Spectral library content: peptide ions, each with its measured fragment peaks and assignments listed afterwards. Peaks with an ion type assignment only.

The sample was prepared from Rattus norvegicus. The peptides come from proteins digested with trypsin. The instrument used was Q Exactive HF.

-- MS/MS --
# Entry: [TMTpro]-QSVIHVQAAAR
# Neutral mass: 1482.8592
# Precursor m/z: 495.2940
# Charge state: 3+
MZ                RelativeIntensity Annotation
110.071           999               immonium H
158.092           52                y1-17
175.119           193               y1
209.140           82                internal-HV-28
237.135           59                internal-HV
376.713           167               y7(2+)
388.231           181               y4
426.749           56                b5-17(2+)
435.261           59                b5(2+)
489.617           85                p-17(3+)
503.281           76                b2-17
516.289           461               y5
520.305           180               b2
548.825           65                b7(2+)
602.348           82                b3-17
615.358           752               y6
619.375           171               b3
715.434           122               b4-17
732.457           218               b4
752.417           732               y7
865.501           169               y8
964.571           57                y9
Posterior probability: 99%

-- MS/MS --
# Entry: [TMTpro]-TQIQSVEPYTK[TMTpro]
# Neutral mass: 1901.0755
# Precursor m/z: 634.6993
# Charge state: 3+
MZ                RelativeIntensity Annotation
136.076           198               immonium Y
159.113           123               internal-SV-28
187.108           65                internal-SV
233.129           228               internal-PY-28
261.124           88                internal-PY
305.215           120               whole tag
406.262           148               b1
451.320           484               y1
506.326           60                a2
516.311           144               b2-18
534.321           999               b2
552.368           679               y2
619.410           142               a3
647.405           797               b3
697.421           84                y3-18
715.432           383               y3
747.469           40                a4
775.464           370               b4
794.474           122               y4-18
812.484           966               y4
844.485           740               b5-18
862.496           410               b5
923.517           107               y5-18
941.529           87                y5
943.555           91                b6-18
961.565           83                b6
1090.608          191               b7
Posterior probability: 99%

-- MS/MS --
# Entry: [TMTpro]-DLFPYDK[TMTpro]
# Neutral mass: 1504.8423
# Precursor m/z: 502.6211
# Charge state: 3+
MZ                RelativeIntensity Annotation
120.081           937               immonium F
136.076           86                immonium Y
233.129           303               internal-PY-28
261.124           56                internal-PY
305.215           84                whole tag
376.150           64                internal-PYD
420.241           689               b1
451.320           381               y1
505.331           168               a2
533.326           999               b2
548.337           27                y2-18
566.347           726               y2
652.399           331               a3
680.394           914               b3
711.400           15                y3-18
729.411           560               y3
808.452           13                y4-18
826.463           301               y4
Posterior probability: 99%

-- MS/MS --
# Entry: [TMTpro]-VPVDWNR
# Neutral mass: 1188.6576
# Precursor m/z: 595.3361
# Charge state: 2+
MZ                RelativeIntensity Annotation
159.092           167               immonium W
175.119           320               y1
272.136           89                y2-17
305.215           216               whole tag
312.156           118               internal-PVD
376.288           192               a1
404.283           538               b1
475.241           922               y3
715.432           340               b4
769.363           174               y6-17
786.390           537               y6
1189.663          999               p
Posterior probability: 85%